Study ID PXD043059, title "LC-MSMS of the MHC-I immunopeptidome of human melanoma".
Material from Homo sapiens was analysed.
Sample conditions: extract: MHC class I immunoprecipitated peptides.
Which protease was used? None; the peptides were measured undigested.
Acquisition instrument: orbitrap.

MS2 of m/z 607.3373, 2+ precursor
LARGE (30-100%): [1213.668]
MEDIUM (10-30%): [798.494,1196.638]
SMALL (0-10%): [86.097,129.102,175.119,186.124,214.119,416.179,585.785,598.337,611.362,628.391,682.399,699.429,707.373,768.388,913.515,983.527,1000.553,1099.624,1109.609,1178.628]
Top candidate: NVSDVAPIRSR, probability 99%
PTMs: none; Calculated mass: 1212.6575 Da; Precursor error: +2.1 ppm; Matched intensity: 89%; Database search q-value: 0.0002; Taxon: Homo sapiens; Measured neutral mass: 1212.660 Da
Fragment annotation: 175.12 y1, 628.39 y5, 699.43 y6, 798.49 y7, 913.52 y8, 1000.55 y9, 1099.62 y10, 214.12 b2, 416.18 b4, 611.36 y5-NH3, 682.40 y6-NH3, 983.53 y9-NH3, 186.12 a2, 598.34 precursor-H2O^2, 1213.67 precursor, 86.10 imm. L/I